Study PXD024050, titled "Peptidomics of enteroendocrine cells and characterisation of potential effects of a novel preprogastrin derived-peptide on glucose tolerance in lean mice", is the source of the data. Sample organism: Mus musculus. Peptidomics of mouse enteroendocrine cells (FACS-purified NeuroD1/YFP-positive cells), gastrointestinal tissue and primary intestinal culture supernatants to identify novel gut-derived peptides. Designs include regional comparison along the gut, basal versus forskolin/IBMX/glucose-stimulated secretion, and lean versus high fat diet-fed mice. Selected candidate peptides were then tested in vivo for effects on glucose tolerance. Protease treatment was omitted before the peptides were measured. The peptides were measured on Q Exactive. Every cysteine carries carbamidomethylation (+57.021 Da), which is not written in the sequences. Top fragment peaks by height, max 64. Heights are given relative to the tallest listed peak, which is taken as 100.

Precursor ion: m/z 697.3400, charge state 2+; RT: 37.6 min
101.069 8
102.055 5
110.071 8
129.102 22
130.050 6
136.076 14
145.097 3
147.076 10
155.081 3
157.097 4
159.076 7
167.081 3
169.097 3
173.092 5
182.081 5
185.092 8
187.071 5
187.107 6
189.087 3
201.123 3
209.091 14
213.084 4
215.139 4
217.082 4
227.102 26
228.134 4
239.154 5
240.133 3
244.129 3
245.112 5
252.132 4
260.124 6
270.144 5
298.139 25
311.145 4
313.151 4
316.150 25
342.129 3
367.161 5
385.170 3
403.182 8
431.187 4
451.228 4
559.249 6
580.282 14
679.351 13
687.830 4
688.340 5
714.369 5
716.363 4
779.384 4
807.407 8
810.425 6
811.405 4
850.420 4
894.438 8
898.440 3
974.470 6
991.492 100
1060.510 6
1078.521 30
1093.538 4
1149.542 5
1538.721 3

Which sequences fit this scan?
[Acetyl]-TTASPSQVRQNY, 99%

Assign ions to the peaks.
mz,ion
136.08,imm Y
145.10,int. TA-CO
155.08,int. TA-H2O
157.10,int. SP-CO
159.08,int. AS
167.08,int. SP-H2O
173.09,int. TA
182.08,y1
185.09,int. SP
227.10,b2-H2O
228.13,int. QV
245.11,b2
260.12,int. TAS
298.14,b3-H2O
313.15,int. PSQ
316.15,b3
385.17,b4-H2O
403.18,b4
580.28,y4
679.35,y5
807.41,y6
894.44,y7
974.47,y8-NH3
991.49,y8
1060.51,y9-H2O
1078.52,y9

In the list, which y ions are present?
y1, y4, y5, y6, y7, y8 and y9.